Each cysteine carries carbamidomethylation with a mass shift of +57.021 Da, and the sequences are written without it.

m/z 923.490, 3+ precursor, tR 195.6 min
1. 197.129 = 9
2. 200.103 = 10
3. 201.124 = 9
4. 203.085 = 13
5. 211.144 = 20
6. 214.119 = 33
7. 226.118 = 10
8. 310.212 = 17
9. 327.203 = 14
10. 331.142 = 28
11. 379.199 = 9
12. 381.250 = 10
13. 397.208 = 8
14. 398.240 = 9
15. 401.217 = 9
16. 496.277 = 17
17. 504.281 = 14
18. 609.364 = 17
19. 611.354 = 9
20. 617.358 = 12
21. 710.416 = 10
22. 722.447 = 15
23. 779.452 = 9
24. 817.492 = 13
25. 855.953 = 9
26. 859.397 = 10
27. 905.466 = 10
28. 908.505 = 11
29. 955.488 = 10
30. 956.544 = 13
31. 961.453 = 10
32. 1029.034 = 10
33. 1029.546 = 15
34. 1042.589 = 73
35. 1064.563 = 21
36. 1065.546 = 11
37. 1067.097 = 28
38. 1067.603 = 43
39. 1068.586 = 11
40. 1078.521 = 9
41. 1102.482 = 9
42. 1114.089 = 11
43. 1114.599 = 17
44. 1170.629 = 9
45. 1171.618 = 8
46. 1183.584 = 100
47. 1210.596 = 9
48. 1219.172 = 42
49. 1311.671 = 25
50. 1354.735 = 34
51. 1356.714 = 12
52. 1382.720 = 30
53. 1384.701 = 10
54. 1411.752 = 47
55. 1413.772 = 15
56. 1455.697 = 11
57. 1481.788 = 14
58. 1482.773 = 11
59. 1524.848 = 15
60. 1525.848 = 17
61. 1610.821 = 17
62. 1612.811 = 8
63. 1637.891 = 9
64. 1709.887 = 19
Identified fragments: 203.085: b2; 310.212: internal PIV; 331.142: b3; 381.250: internal PIVA; 859.397: y7; 1029.034: y18²⁺; 1064.563: y19²⁺; 1114.089: y20²⁺; 1114.599: y20²⁺+i; 1170.629: y21²⁺; 1183.584: y10; 1219.172: y22²⁺; 1311.671: y11; 1382.720: y12; 1481.788: y13; 1610.821: y14; 1709.887: y15
Likeliest peptide: MAQPIVAFTVVEVAKPNIGENWPTR at M+1
Probability correct: 0.90
Modifications: none
Bond coverage: 13 of 24
Neutral mass: 2767.448 Da (M+1 peak)

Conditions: The biological material was derived from Homo sapiens. Protease for the digest: trypsin. The fragmentation method was HCD.